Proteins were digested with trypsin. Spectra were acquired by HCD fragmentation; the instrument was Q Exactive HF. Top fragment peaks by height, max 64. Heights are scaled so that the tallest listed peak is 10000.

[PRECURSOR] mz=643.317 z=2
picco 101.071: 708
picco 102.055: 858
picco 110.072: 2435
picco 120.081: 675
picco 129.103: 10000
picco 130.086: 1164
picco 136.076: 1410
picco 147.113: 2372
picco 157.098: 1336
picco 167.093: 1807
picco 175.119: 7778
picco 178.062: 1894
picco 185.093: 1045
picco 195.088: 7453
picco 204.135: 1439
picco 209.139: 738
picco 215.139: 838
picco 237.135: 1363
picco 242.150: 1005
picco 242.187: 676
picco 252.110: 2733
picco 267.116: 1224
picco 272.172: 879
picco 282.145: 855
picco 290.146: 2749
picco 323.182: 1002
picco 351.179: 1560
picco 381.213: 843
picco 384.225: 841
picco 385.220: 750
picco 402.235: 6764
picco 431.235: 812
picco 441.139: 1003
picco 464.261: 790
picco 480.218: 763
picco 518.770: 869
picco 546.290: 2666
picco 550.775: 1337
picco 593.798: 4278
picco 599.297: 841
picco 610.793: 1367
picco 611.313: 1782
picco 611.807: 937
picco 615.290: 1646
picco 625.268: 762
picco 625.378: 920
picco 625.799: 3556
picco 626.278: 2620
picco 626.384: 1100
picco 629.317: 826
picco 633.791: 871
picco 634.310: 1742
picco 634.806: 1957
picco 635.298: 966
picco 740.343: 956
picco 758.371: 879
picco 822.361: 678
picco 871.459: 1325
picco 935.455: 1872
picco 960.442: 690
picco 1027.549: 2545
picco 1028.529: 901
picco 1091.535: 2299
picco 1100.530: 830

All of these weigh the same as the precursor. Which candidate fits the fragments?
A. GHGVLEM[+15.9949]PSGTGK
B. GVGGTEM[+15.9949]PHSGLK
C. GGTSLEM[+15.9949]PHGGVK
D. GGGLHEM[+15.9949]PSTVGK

It's A: GHGVLEM[+15.9949]PSGTGK. Match counts for b and y ions: 10 for A, 2 for B, 1 for C and 2 for D.

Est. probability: 0.99
Fragment annotation: 102.055 E immonium | 110.072 H immonium | 129.103 y1-H2O+ | 130.086 y1-NH3+ | 147.113 y1+ | 167.093 a2+ | 195.088 b2+ | 204.135 y2+ | 252.110 b3+ | 323.182 a4+ | 351.179 b4+ | 464.261 b5+ | 546.290 y6+ | 611.313 precursor-CH4SO++ | 634.310 precursor-H2O++ | 634.806 precursor-NH3++ | 740.343 b7+ | 758.371 y8-CH4SO+ | 871.459 y9-CH4SO+ | 935.455 y9+ | 1027.549 y11-CH4SO+ | 1091.535 y11+